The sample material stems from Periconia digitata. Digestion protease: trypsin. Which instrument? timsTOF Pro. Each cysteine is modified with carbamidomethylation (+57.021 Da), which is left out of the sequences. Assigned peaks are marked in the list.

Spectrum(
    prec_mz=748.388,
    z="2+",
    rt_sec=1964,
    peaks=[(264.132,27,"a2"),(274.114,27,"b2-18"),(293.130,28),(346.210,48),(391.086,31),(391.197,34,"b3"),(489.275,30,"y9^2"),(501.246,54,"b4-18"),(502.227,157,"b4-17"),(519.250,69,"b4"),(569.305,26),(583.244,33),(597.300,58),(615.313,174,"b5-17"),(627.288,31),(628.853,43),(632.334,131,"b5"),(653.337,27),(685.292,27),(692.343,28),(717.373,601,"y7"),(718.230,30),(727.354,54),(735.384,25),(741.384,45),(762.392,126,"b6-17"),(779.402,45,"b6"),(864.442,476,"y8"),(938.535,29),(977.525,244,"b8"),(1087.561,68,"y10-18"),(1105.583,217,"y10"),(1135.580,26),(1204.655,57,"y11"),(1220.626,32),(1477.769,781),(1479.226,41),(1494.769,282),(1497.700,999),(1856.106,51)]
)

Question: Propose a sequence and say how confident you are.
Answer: QYVQLFPTDGLSK (prob. 0.99)

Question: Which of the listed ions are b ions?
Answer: b3, b4, b5, b6 and b8.

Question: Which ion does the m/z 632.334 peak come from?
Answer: The ion b5 accounts for m/z 632.334: the first 5 residues (QYVQL), charge 1+.